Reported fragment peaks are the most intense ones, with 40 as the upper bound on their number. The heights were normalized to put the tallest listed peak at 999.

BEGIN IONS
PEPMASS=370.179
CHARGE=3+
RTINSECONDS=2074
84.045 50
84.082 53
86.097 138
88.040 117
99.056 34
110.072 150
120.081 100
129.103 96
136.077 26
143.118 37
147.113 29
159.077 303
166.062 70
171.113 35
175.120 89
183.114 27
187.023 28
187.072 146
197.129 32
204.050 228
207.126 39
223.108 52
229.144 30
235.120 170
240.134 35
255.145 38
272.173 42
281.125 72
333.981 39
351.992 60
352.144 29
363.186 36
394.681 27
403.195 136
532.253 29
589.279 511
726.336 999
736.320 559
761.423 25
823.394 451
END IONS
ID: DAVPHGEMPR [confident]
Mods: none
Chemical formula: C46H73N15O15S
Calculated monoisotopic mass: 1107.5131 Da
From protein: DNA replication licensing factor MCM5 (MCM5, P33992)
Taxon: Homo sapiens
Measured neutral mass: 1107.515 Da
Interpreted peaks:
726.336 y6
589.279 y5
823.394 y7
159.077 a2
235.120 int PH
110.072 H immonium
187.072 b2
403.195 y7-H2O(2+)
88.040 a1
175.120 y1
84.045 E-H2O immonium
272.173 y2
207.126 int PH-CO
255.145 y2-NH3
143.118 int AV-CO
171.113 int AV
197.129 int VP
532.253 y4

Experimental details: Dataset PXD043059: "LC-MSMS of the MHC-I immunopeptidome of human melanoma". The sample derives from Homo sapiens. Note that the peptides were measured with no protease digestion. The instrument in this experiment was orbitrap.